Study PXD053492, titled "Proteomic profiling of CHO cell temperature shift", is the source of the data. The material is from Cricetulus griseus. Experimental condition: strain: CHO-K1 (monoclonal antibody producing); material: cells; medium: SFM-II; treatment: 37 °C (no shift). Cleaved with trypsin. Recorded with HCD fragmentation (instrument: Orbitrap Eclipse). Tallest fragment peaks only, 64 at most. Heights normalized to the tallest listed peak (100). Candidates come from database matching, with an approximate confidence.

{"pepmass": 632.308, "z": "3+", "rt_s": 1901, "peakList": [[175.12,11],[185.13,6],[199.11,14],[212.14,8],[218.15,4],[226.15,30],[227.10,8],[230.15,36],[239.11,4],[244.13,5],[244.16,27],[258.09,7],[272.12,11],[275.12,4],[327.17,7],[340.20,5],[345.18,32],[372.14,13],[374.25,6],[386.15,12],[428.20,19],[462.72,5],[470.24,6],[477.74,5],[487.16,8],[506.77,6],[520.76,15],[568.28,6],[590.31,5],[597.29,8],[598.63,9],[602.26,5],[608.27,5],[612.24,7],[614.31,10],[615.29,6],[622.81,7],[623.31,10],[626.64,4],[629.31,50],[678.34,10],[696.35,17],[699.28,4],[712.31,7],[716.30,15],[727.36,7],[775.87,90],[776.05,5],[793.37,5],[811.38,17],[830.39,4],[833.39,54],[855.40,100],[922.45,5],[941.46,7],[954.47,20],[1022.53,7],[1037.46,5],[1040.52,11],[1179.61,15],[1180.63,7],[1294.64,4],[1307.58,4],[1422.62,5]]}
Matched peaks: [(244.16, "y2"), (629.31, "y5"), (855.40, "y7"), (428.20, "y7²⁺"), (954.47, "y8"), (477.74, "y8²⁺"), (1179.61, "y10"), (590.31, "y10²⁺"), (727.36, "y12²⁺"), (775.87, "y13²⁺"), (833.39, "y14²⁺"), (598.63, "y15³⁺"), (230.15, "b2"), (345.18, "b3"), (602.26, "b5"), (716.30, "b6"), (941.46, "b8"), (1040.52, "b9"), (520.76, "b9²⁺"), (226.15, "y2-H2O"), (212.14, "b2-H2O"), (327.17, "b3-H2O"), (699.28, "b6-NH3"), (462.72, "b8-NH3²⁺"), (626.64, "parent-NH3³⁺"), (199.11, "internal PE-CO"), (227.10, "internal PE"), (258.09, "internal PC[Carbamidomethyl]"), (340.20, "internal NPK"), (386.15, "internal PC[Carbamidomethyl]Q"), (487.16, "internal DPC[Carbamidomethyl]N"), (612.24, "internal PEPC[Carbamidomethyl]Q")]
Hits:
1. TKDPC[Carbamidomethyl]NPKVPEPC[Carbamidomethyl]QPK, 0.99
Mods: carbamidomethylation on C5 and carbamidomethylation on C13
Calculated mass: 1893.9077 Da
Bonds covered: 10 of 15
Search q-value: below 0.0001
Neutral mass: 1893.902 Da